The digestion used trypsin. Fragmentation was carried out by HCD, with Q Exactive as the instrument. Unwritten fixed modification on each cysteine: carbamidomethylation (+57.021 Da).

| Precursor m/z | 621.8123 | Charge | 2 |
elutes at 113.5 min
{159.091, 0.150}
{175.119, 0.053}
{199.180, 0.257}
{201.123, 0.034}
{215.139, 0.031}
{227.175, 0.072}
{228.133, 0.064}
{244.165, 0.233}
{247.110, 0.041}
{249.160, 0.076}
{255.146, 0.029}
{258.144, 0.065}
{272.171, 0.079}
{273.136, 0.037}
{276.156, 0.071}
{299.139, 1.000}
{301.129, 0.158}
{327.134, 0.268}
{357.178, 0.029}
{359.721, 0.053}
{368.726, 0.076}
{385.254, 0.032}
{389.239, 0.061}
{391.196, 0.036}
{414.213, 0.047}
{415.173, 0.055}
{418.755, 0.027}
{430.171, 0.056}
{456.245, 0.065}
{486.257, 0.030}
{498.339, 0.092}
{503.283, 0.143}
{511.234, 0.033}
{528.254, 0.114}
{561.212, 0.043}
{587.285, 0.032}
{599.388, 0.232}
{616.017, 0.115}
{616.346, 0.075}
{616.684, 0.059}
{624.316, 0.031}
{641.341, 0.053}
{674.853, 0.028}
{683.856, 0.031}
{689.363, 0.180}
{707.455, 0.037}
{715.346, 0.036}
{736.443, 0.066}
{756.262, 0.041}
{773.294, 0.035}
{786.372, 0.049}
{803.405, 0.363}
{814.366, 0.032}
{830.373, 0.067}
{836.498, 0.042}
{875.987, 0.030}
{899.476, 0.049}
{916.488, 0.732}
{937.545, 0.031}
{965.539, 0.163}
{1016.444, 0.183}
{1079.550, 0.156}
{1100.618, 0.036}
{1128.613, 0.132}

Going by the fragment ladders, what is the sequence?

For the precursor at m/z 621.8123 in charge state 2+, the neutral mass is 1241.610 Da.

Start at 19.018 (water plus a proton) and follow the y series from the C-terminus:
y2 276.156: +257.138 = tentatively E + K, or R + T, order unknown
y3 389.239: +113.083 = L/I
y4 503.283: +114.044 = N
y5 689.363: +186.080 = W
y6 803.405: +114.042 = N
y7 916.488: +113.083 = L/I
y8 1079.550: +163.062 = Y
Remainder from the last y ion to MH+: 163.07 = Y

The steps fix YYLNWNL[257.138], where a mass stands for residues that they leave open. I and L are not distinguished.

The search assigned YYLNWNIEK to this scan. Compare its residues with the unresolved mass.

257.138: EK, 257.138 by calculation
Whole peptide: calculated 1241.608 Da, measured 1241.610.

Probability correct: 99%
Peak assignments: a2 = 299.14 | y7 = 916.49 | y6 = 803.41 | b2 = 327.13 | y5 = 689.36 | int NW = 301.13 | y8 = 1079.55 | immonium W = 159.09 | y4 = 503.28 | int LNWN = 528.25 | y2 = 276.16 | y2-18 = 258.14 | y3 = 389.24 | int NWN = 415.17 | y6-17 = 786.37 | int LNW = 414.21 | int NW-28 = 273.14 | int YLN = 391.20 | y4-17 = 486.26 | int NIE = 357.18
Likely interfering peptide: LGGRPILEEYHTLIPR (3+), giving y1 = 175.12 | b3 = 228.13 | y2 = 272.17 | y3 = 385.25 | y4 = 498.34 | y5 = 599.39 | b7 = 707.46 | y6 = 736.44 | b8 = 836.50 | b9 = 965.54 | b10 = 1128.61